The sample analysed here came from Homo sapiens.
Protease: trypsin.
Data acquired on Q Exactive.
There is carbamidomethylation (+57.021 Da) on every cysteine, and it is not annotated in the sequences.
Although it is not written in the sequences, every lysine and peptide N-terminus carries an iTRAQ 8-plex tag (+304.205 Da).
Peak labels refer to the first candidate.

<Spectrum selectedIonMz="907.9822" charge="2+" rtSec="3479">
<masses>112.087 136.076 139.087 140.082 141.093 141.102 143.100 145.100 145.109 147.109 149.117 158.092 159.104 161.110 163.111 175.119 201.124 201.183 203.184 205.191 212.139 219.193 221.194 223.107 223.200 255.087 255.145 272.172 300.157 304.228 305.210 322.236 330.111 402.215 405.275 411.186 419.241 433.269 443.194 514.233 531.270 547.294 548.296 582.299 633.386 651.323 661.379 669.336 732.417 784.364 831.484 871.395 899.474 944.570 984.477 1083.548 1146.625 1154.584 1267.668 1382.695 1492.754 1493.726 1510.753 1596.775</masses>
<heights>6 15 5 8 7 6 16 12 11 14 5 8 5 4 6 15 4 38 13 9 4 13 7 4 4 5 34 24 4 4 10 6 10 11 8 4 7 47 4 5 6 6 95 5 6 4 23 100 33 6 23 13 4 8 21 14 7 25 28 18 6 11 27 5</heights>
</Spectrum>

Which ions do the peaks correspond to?
* 112.087 = immonium R-NH3
* 136.076 = immonium Y
* 158.092 = y1-NH3
* 175.119 = y1
* 201.124 = int. IS
* 255.145 = y2-NH3
* 272.172 = y2
* 300.157 = int. DIA
* 402.215 = y3-NH3
* 405.275 = a1
* 419.241 = y3
* 433.269 = b1
* 531.270 = b2-NH3
* 548.296 = b2
* 582.299 = y4
* 633.386 = a3
* 651.323 = y5-H2O
* 661.379 = b3
* 669.336 = y5
* 732.417 = b4
* 784.364 = y6
* 831.484 = b5
* 871.395 = y7
* 899.474 = prec-NH3++
* 944.570 = b6
* 984.477 = y8
* 1083.548 = y9
* 1146.625 = b8
* 1154.584 = y10
* 1267.668 = y11
* 1382.695 = y12

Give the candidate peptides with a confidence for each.
QDIAVISDSYFPR
Est. probability: 0.99
Next best: none